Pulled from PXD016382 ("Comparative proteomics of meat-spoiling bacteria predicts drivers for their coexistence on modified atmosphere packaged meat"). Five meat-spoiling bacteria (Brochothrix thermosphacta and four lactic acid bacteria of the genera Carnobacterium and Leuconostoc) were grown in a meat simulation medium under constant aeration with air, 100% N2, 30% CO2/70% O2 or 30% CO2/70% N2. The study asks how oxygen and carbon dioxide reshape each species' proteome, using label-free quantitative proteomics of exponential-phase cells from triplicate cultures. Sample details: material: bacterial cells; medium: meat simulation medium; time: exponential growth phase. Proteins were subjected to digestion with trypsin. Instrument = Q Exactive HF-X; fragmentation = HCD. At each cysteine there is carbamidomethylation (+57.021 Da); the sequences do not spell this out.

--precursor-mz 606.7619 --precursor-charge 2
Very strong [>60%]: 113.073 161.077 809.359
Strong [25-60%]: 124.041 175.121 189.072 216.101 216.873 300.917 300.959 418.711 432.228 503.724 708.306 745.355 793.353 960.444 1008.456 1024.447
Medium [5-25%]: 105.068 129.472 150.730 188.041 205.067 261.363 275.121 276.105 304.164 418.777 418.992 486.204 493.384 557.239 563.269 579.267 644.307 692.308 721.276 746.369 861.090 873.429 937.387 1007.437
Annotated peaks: {"175.121": "y1", "304.164": "y2", "432.228": "y3", "579.267": "y4", "708.306": "y5", "809.359": "y6", "1024.447": "y8", "189.072": "b2", "276.105": "b3", "644.307": "y5-64", "745.355": "y6-64", "960.444": "y8-64", "1007.437": "y8-17", "503.724": "y8-18^2", "161.077": "a2"}
Best match: GMSQTEM(+15.99)QER
Conf.: 0.99
Modifications: oxidation on M7
Molecular formula: C45H77N15O20S2
Precursor mass error: +15.0 ppm
Share of listed intensity explained: 47%
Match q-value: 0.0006